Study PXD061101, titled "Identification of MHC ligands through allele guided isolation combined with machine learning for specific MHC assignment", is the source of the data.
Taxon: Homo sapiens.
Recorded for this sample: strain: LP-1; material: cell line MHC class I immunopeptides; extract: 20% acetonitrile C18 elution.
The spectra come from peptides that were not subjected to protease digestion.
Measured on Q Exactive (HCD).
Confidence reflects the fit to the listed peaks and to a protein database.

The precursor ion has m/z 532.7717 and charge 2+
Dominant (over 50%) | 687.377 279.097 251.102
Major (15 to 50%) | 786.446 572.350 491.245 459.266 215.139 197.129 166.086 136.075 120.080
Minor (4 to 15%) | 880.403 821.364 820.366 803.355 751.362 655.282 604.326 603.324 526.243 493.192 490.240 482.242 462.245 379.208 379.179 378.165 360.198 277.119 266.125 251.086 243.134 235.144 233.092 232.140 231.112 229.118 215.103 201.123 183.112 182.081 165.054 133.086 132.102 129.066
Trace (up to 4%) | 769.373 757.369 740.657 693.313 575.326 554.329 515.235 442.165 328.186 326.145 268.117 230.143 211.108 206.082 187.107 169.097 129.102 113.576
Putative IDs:
- DYVDIVQGR | 0.99
PTMs: none
Chemical formula: C46H73N13O16
Precursor error: -0.9 ppm
Matched intensity: 55%
Cleavages seen: 6 of 8
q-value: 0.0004
Protein: Procollagen-lysine,2-oxoglutarate 5-dioxygenase 1 (PLOD1, Q02809)
Taxon: Homo sapiens
Fragment ions: {"immonium Y": 136.075, "int VD-CO": 187.107, "int DI-CO": 201.123, "int VD": 215.103, "int DI": 229.118, "y2": 232.140, "a2": 251.102, "b2": 279.097, "int VDI": 328.186, "y3": 360.198, "b3": 378.165, "y4": 459.266, "b4": 493.192, "y5": 572.350, "y6": 687.377, "y7": 786.446}